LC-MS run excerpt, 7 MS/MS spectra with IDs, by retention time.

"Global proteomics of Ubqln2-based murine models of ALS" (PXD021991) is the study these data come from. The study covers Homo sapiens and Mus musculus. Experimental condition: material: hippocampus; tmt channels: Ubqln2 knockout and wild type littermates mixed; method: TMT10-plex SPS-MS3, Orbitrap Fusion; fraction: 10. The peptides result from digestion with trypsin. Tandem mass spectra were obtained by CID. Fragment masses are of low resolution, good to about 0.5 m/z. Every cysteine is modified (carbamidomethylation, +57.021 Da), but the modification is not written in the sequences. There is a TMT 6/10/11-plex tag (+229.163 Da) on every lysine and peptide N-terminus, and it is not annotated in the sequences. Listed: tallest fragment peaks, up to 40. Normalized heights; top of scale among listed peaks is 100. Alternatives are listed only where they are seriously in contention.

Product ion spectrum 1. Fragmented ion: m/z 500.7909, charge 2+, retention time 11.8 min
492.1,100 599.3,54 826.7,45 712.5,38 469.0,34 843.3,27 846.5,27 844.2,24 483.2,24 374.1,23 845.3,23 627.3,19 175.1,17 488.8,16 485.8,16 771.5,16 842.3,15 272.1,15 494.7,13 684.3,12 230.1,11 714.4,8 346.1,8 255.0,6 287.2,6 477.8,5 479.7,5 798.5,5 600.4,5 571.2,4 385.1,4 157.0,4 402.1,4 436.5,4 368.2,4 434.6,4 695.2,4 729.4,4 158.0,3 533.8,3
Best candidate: GSPQINR (almost certain, 98%)
PTMs: only the fixed ones
Precursor error: +0.8 ppm
Share of listed intensity explained: 47%
Backbone bonds with an ion: 5 of 6
Ion assignments: 157.0 (y1-18) | 175.1 (y1) | 272.1 (y2-17) | 287.2 (b1) | 346.1 (a2) | 374.1 (b2) | 385.1 (y3-17) | 402.1 (y3) | 492.1 (parent-18^2) | 599.3 (b4) | 600.4 (b4 isotope) | 627.3 (y5) | 712.5 (b5) | 714.4 (y6) | 798.5 (a6)

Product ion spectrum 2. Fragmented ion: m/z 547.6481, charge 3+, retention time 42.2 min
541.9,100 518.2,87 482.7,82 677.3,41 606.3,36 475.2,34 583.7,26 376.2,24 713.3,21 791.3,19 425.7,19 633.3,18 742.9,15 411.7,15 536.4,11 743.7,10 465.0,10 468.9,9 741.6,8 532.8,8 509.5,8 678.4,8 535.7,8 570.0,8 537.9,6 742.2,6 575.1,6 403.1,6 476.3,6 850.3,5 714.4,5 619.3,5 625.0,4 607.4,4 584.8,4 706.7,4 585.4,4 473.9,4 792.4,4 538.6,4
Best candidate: QLNQHNAMVK (almost certain, 99%)
PTMs: only the fixed ones
Precursor error: -0.6 ppm
Share of listed intensity explained: 78%
Backbone bonds with an ion: 6 of 9
Ion assignments: 376.2 (y1) | 425.7 (b5^2) | 465.0 (y6^2) | 475.2 (y2) | 476.3 (y2 isotope) | 482.7 (b6^2) | 518.2 (b7^2) | 541.9 (parent-18^3) | 583.7 (b8^2) | 606.3 (y3) | 607.4 (y3 isotope) | 633.3 (b9^2) | 677.3 (y4) | 678.4 (y4 isotope) | 713.3 (b4) | 714.4 (b4 isotope) | 791.3 (y5) | 792.4 (y5 isotope) | 850.3 (b5)

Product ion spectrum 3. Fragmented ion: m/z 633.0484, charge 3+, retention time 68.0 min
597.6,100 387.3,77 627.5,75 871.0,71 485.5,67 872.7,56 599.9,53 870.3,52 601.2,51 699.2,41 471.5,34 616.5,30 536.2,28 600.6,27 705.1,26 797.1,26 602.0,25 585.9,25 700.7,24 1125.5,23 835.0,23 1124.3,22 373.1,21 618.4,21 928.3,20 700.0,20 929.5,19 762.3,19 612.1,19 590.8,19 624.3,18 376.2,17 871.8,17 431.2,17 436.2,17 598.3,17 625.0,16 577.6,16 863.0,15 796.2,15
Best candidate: GKEPVTQPLGGSIR (almost certain, 99%)
PTMs: only the fixed ones
Precursor error: +1.9 ppm
Share of listed intensity explained: 33%
Backbone bonds with an ion: 6 of 13
Ion assignments: 387.3 (b3^2) | 485.5 (b5^2) | 590.8 (b7-18^2) | 599.9 (b7^2) | 618.4 (y12-18^2) | 699.2 (y7) | 705.1 (b9^2) | 762.3 (b11^2) | 870.3 (b4) | 928.3 (y9) | 1124.3 (y11)

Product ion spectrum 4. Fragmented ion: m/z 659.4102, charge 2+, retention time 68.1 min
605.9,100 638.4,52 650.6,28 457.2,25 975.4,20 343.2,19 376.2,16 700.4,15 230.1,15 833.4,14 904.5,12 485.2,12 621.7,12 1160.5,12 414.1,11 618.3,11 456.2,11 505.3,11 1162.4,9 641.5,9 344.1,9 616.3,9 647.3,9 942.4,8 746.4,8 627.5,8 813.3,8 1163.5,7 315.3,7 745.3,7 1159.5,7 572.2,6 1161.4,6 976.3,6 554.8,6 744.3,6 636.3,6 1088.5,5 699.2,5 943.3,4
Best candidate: LAASQIEK (almost certain, 99%)
PTMs: only the fixed ones
Precursor error: -0.8 ppm
Share of listed intensity explained: 43%
Backbone bonds with an ion: 7 of 7
Ion assignments: 343.2 (b1) | 376.2 (y1) | 414.1 (b2) | 457.2 (a3) | 485.2 (b3) | 505.3 (y2) | 572.2 (b4) | 618.3 (y3) | 650.6 (parent-18^2) | 700.4 (b5) | 746.4 (y4) | 813.3 (b6) | 833.4 (y5) | 904.5 (y6) | 942.4 (b7) | 943.3 (b7 isotope) | 975.4 (y7) | 976.3 (y7 isotope)

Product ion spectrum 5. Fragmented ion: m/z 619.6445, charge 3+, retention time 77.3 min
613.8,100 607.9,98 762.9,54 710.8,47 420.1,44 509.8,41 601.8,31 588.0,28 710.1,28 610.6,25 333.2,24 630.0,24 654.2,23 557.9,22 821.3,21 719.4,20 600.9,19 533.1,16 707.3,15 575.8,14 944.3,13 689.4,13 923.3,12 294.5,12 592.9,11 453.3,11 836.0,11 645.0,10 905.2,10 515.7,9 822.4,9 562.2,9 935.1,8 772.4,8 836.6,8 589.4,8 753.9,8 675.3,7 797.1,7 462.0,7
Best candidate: EENSFSLNSSISSAR (almost certain, 99%)
PTMs: only the fixed ones
Precursor error: +0.1 ppm
Share of listed intensity explained: 44%
Backbone bonds with an ion: 7 of 14
Ion assignments: 333.2 (y3) | 420.1 (y4) | 509.8 (b7-18^2) | 533.1 (y5) | 575.8 (b8^2 or y11-18^2) | 613.8 (parent-18^3) | 689.4 (b4) | 707.3 (y7) | 719.4 (b11^2) | 753.9 (b12-18^2) | 762.9 (b12^2) | 821.3 (y8) | 822.4 (y8 isotope) | 923.3 (b6)

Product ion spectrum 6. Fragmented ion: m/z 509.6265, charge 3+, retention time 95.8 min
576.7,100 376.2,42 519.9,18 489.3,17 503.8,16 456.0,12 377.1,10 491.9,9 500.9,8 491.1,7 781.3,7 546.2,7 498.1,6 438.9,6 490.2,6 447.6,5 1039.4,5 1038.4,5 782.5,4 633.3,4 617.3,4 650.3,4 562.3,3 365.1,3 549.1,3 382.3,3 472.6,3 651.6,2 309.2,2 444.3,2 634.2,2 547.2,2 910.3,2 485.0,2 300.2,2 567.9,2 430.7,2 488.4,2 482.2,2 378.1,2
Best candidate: YGVTMEQIK (almost certain, 99%)
PTMs: only the fixed ones
Precursor error: -0.2 ppm
Share of listed intensity explained: 73%
Backbone bonds with an ion: 6 of 8
Ion assignments: 309.2 (y3^2) | 376.2 (y1) | 377.1 (y1 isotope) | 382.3 (b5-18^2) | 456.0 (b6^2) | 489.3 (y2) | 490.2 (y2 isotope) | 503.8 (parent-18^3) | 519.9 (b7^2) | 549.1 (b3) | 576.7 (b8^2) | 617.3 (y3) | 650.3 (b4) | 781.3 (b5) | 1038.4 (b7)

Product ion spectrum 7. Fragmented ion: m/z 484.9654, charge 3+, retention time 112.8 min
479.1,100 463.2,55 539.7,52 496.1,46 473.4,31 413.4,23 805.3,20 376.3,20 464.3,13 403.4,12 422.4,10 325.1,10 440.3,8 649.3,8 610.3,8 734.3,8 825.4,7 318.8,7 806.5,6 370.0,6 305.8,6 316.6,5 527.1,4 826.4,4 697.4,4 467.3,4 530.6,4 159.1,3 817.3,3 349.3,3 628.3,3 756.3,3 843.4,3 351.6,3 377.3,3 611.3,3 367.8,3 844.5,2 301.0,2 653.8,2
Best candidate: IALTQSFSK (almost certain, 99%)
PTMs: only the fixed ones
Precursor error: -0.7 ppm
Share of listed intensity explained: 68%
Backbone bonds with an ion: 6 of 8
Ion assignments: 349.3 (y4^2) | 376.3 (y1) | 377.3 (y1 isotope) | 413.4 (y5^2 or b6-18^2) | 422.4 (b6^2) | 463.2 (y2) | 464.3 (y2 isotope) | 479.1 (parent-18^3) | 496.1 (b7^2) | 527.1 (b3) | 539.7 (b8^2) | 628.3 (b4) | 697.4 (y4) | 756.3 (b5) | 825.4 (y5) | 843.4 (b6)